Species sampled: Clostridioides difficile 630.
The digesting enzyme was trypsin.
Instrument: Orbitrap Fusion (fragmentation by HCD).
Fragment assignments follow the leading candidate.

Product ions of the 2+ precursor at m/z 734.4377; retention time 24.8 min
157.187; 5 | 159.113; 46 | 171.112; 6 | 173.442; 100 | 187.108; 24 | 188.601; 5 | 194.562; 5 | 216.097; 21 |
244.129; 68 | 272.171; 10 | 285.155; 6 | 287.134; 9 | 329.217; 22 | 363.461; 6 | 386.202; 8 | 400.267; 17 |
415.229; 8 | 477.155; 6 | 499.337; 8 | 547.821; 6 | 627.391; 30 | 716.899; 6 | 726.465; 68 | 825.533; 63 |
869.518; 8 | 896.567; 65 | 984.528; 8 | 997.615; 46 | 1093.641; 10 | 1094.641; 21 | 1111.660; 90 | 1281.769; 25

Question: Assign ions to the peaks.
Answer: a2 at 159.113, internal GI at 171.112, b2 at 187.108, internal NT at 216.097, b3 at 244.129, internal GIN at 285.155, internal NTA at 287.134, internal GINT at 386.202, y3 at 400.267, y4 at 499.337, y10-NH3 2+ at 547.821, y5 at 627.391, y6 at 726.465, y7 at 825.533, y8 at 896.567, y9 at 997.615, y10-H2O at 1093.641, y10-NH3 at 1094.641, y10 at 1111.660, y12 at 1281.769

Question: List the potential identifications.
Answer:
#1 SVGINTAVVQVRPK, probability 0.99

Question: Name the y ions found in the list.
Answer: y3, y4, y5, y6, y7, y8, y9, y10 and y12.